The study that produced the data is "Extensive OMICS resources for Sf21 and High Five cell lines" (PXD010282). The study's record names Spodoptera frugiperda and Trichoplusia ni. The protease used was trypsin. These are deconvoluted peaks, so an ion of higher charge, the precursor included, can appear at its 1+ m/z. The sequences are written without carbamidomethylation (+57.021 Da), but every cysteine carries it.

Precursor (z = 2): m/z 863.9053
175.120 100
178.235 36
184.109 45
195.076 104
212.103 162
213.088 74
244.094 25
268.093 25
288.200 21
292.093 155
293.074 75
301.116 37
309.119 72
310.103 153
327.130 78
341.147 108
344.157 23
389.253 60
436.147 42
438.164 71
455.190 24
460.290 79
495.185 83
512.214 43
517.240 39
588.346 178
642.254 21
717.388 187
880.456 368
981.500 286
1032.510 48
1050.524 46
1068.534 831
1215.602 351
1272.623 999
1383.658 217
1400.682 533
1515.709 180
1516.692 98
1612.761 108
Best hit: NPDQGFSTYEQATIR 0.99
Modified residues: none; Molecular formula: C74H111N21O27; Precursor mass error: +0.1 ppm; Intensity explained: 91%; Backbone bonds with an ion: 14 of 14; From protein: Pre-mRNA-splicing factor SYF2 (LOC113497320, A0A7E5VWH1); Residues: 109-123; Protein's organism: Trichoplusia ni; Neutral mass: 1725.796 Da; Residues the ladder does not order: none
Identified fragments:
175.120	y1+
184.109	a2+
195.076	b2-NH3+
212.103	b2+
213.088	PD internal
244.094	DQ internal
288.200	y2+
301.116	DQG internal
309.119	b3-H2O+
310.103	b3-NH3+
327.130	b3+
341.147	PDQ internal
389.253	y3+
438.164	b4-NH3+
455.190	b4+
460.290	y4+
495.185	b5-NH3+
512.214	b5+
588.346	y5+
642.254	b6-NH3+
717.388	y6+
880.456	y7+
981.500	y8+
1050.524	y9-H2O+
1068.534	y9+
1215.602	y10+
1272.623	y11+
1383.658	y12-NH3+
1400.682	y12+
1515.709	y13+
1612.761	y14+